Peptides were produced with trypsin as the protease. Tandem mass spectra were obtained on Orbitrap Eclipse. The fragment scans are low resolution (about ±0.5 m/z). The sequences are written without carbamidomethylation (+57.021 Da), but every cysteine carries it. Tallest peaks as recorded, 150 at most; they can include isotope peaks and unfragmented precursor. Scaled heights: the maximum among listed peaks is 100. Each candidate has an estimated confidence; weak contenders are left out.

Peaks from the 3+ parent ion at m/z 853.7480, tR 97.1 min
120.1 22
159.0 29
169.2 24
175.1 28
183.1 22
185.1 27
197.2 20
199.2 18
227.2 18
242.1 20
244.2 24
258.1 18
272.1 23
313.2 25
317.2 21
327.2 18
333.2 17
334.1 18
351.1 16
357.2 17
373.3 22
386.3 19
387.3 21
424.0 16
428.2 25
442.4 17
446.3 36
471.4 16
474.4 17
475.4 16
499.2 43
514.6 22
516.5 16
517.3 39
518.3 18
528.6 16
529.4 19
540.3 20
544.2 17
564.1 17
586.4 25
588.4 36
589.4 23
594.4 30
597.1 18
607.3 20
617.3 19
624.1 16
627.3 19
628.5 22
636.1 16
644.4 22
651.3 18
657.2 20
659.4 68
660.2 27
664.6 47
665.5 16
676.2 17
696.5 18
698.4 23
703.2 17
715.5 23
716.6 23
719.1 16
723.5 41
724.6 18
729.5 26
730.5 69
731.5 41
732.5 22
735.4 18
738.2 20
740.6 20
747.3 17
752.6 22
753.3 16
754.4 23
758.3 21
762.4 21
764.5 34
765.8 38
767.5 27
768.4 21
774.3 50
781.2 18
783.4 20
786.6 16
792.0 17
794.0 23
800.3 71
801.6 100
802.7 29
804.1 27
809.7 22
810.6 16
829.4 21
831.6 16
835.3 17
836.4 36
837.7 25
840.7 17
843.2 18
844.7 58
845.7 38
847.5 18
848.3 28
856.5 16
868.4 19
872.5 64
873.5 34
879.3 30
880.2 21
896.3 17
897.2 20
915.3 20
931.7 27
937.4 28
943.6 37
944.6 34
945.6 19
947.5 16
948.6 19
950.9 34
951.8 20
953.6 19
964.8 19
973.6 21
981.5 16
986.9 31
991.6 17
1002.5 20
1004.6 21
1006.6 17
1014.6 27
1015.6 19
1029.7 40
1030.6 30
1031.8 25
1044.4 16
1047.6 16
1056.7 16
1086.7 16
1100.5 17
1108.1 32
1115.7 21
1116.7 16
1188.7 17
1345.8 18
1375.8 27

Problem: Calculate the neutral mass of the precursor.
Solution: Applying (m/z − 1.00728) × 3 yields 2558.222 Da.

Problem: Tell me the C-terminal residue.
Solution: Arginine, symbol R.

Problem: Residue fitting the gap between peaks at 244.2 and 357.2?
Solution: Measured gap 113.0 versus residue mass 113.1: a match to leucine or isoleucine (L/I).

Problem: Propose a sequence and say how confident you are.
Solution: WGLAAPGNSSDMSAVTAAAAAAAAEAAR
Conf.: secure, 99%

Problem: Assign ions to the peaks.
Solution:
175.1 y1
317.2 y3
446.3 y4
517.3 y5
588.4 y6
659.4 y7
730.5 y8
801.6 y9
872.5 y10
943.6 y11
1014.6 y12
1115.7 y13
752.6 y17^2
897.2 y20^2
244.2 b2
357.2 b3
499.2 b5
767.5 b8
844.7 b18^2
950.9 b21^2
986.9 b22^2
836.4 b9-H2O
664.6 b14-H2O^2
764.5 b16-H2O^2
518.3 y5 iso1
660.2 y7 iso1
731.5 y8 iso1
802.7 y9 iso1
873.5 y10 iso1
1015.6 y12 iso1
1116.7 y13 iso1

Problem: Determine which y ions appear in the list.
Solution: y1, y3, y4, y5, y6, y7, y8, y9, y10, y11, y12, y13, y17 and y20.

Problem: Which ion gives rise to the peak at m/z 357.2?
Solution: m/z: 357.2 | Ion: b3 | Description: the first 3 residues (WGL), charge 1+

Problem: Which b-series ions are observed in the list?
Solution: b2, b3, b5, b8, b18, b21 and b22.

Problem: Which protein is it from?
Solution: Uncharacterized protein (TGME49_202220, S8F387), residues 1032 to 1059.